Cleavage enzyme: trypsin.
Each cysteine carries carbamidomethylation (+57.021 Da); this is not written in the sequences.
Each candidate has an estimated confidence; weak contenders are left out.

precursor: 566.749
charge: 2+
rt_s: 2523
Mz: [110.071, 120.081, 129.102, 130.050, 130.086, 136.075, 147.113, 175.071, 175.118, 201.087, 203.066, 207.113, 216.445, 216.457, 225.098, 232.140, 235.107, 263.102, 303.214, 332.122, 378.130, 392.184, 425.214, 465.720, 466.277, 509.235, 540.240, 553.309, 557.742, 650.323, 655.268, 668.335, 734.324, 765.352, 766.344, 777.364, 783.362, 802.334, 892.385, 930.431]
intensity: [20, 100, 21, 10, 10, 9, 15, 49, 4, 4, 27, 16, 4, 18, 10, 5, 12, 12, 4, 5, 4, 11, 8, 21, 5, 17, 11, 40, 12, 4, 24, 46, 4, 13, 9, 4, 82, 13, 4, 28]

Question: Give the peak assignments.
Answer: y1+ (147.113), y2+ (303.214), y3+ (466.277), y4+ (553.309), y5+ (668.335), y6+ (783.362), y6++ (392.184), y7+ (930.431), y7++ (465.720), y8++ (509.235), b2+ (203.066), y1-H2O+ (129.102), y1-NH3+ (130.086), y5-H2O+ (650.323), y6-H2O+ (765.352), b3-H2O+ (332.122), a2+ (175.071), prec-H2O++ (557.742), int. SF-CO (207.113), int. SF (235.107), int. FD (263.102), int. FDD (378.130), Imm-F (120.081), Imm-Y (136.075)

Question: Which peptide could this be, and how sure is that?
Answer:
1) DSFDDSYRK - 0.99

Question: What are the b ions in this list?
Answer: b2.

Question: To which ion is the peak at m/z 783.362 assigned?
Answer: m/z: 783.362 | Ion: y6+ | Description: the last 6 residues (DDSYRK), charge 1+